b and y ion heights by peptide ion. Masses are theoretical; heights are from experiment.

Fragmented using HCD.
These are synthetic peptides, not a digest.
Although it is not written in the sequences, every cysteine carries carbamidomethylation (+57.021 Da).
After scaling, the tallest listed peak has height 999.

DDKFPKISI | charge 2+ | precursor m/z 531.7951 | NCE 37
132.1019 460 y1
219.1339 999 y2
231.0612 120 b2
332.2180 50 y3
359.1561 220 b3
366.1898 60 b6++
416.7682 100 y7++
422.7318 70 b7++
460.3130 180 y4
466.2478 40 b8++
474.2816 30 y8++
506.2245 749 b4
557.3657 859 y5
603.2773 80 b5
704.4341 410 y6
731.3723 140 b6
832.5291 50 y7
844.4564 160 b7

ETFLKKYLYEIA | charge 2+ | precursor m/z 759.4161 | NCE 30
203.1390 999 y2
231.0975 639 b2
378.1660 559 b3
491.2500 160 b4
658.3503 470 b10++
714.8923 280 b11++
899.4873 180 y7
910.5033 260 b7
1023.5873 470 b8
1027.5823 260 y8
1140.6664 180 y9
1186.6506 250 b9
1315.6932 420 b10

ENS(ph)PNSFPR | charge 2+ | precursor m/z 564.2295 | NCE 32
175.1190 180 y1
244.0928 100 b2
272.1717 999 y2
359.1876 360 y6++
411.0912 50 b3
419.2401 400 y3
506.2722 629 y4
620.3151 370 y5
717.3679 849 y6
884.3662 40 y7

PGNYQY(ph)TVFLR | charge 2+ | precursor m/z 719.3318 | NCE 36
155.0815 549 b2
175.1190 799 y1
269.1244 999 b3
288.2030 300 y2
432.1878 230 b4
435.2714 529 y3
534.3398 250 y4
560.2463 60 b5
635.3875 470 y5
803.2760 40 b6
878.4172 959 y6
1006.4758 310 y7
1169.5391 659 y8
1283.5820 120 y9
1340.6035 519 y10

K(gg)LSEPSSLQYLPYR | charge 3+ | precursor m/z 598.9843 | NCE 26
175.1190 60 y1
218.1212 60 y3++
274.6632 30 y4++
335.1819 30 b5++
356.2292 70 b2
378.6980 30 b6++
420.2242 100 y6++
422.2140 40 b7++
435.2350 749 y3
476.7662 30 y7++
478.7560 80 b8++
542.7853 120 b9++
548.3191 460 y4
563.7982 80 y9++
572.3038 200 b4
612.3246 80 y10++
624.3170 110 b10++
711.3824 999 y5
756.3887 90 b6
839.4410 559 y6
843.4207 420 b7
952.5251 40 y7
956.5048 190 b8
1084.5634 140 b9
1247.6266 40 b10

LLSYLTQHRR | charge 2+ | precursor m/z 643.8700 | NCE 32
175.1190 999 y1
227.1754 450 b2
314.2074 240 b3
331.2201 110 y2
349.1963 80 y5++
405.7383 60 y6++
468.2790 130 y3
477.2708 100 b4
478.7636 70 b8++
487.2700 80 y7++
530.7859 360 y8++
587.3280 270 y9++
596.3375 60 y4
697.3853 60 y5
810.4693 90 y6
956.5200 180 b8
973.5327 80 y7
1060.5647 170 y8
1112.6211 340 b9